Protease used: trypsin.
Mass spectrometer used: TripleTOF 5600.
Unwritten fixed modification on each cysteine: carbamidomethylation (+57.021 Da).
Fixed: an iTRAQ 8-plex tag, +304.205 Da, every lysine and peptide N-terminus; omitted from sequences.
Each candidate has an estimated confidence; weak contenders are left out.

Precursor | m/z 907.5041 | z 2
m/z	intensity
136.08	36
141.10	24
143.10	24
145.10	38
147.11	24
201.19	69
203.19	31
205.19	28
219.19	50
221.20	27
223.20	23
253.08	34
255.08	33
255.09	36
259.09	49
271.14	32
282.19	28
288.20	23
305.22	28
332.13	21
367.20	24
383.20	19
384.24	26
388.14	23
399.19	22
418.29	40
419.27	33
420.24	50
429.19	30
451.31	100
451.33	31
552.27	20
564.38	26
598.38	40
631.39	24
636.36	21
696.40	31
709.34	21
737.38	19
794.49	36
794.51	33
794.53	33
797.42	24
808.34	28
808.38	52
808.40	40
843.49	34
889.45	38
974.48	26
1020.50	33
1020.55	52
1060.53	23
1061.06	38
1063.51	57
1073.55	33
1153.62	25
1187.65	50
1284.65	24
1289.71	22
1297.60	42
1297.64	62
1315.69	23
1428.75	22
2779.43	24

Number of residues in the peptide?
It contains 10 residues.

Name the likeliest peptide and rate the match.
DSWDVLPVFK - 99%

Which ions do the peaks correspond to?
b1 = 420.24; y2 = 598.38; y4 = 794.51; b4 = 808.38

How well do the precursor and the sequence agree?
Computed m/z 907.5190, giving -16.5 ppm error.

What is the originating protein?
phosphoribosylformylglycinamidine cyclo-ligase (Ahy_B03g063715, A0A444ZXS9), residues 337 to 346; it is shared, with other genes numbering 1.

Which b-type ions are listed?
b1 and b4.